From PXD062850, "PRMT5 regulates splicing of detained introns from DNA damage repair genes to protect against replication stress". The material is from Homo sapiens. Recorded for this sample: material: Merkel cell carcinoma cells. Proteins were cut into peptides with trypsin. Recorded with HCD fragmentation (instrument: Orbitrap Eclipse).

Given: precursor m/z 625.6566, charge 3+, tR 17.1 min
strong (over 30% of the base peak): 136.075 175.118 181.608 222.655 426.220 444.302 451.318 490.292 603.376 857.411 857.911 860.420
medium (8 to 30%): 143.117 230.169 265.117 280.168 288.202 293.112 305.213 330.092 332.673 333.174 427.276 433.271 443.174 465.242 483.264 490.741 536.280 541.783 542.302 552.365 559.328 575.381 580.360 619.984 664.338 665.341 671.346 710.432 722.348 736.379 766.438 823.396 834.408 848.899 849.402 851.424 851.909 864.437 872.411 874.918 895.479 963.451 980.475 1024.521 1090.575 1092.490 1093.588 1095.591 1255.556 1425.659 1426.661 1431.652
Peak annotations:
y1: 175.118
y3: 444.302
y3^2+: 222.655
y4: 559.328
y4^2+: 280.168
y6^2+: 426.220
y7: 980.475
y7^2+: 490.741
b1: 433.271
b2: 490.292
b3: 603.376
b4: 766.438
b5: 895.479
b6: 1024.521
b9: 1431.652
y3-NH3: 427.276
y4-NH3: 542.302
y5-NH3: 671.346
y6-NH3: 834.408
y7-NH3: 963.451
y8-NH3: 1092.490
y9-NH3: 1255.556
y11-NH3: 1425.659
a3: 575.381
precursor-NH3^3+: 619.984
internal YE-CO: 265.117
internal YE: 293.112
immonium Y: 136.075
cleaved tag: 305.213
y11-NH3 M+1: 1426.661
Rank 1: [TMTpro]-QGIYEEYEDIRR
Match probability: 99%
Modified residues: a TMTpro tag on the N-terminus
Formula: C76[13C]7H128N20[15N]2O27
Intensity explained: 57%
Bond coverage: 9 of 11
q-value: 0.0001
Precursor neutral mass: 1873.948 Da